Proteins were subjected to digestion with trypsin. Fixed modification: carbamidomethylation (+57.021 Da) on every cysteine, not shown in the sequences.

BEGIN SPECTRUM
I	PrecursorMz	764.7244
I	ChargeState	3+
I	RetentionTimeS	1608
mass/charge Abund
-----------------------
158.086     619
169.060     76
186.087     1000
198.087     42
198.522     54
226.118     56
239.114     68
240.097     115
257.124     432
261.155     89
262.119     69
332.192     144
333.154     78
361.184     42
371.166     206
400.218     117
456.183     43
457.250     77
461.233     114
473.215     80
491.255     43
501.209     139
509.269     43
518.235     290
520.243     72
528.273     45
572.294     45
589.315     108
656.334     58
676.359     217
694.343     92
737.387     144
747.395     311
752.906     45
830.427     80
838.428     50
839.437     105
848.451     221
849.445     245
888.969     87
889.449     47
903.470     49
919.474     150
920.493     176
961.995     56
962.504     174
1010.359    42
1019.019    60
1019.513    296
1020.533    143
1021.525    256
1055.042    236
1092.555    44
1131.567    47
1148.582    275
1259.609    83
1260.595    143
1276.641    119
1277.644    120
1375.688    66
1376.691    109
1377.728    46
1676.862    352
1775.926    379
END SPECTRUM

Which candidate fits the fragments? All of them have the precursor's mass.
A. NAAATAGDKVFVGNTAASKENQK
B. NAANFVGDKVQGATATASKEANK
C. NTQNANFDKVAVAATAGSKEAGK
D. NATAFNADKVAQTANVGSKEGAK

NAANFVGDKVQGATATASKEANK, choice B.

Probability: 0.99
What each peak is:
261.155	y2
332.192	y3
461.233	y4
676.359	y6
747.395	y7
848.451	y8
919.474	y9
1020.533	y10
1148.582	y12
1276.641	y13
838.428	y17++
186.087	b2
257.124	b3
371.166	b4
518.235	b5
158.086	y3-NH3++
572.294	y5-NH3
830.427	y8-H2O
1131.567	y12-NH3
1259.609	y13-NH3
169.060	b2-NH3
239.114	b3-H2O
240.097	b3-NH3
501.209	b5-NH3
262.119	int. NF
333.154	int. ANF
361.184	int. NFV
400.218	int. VGDK
1277.644	y13 13C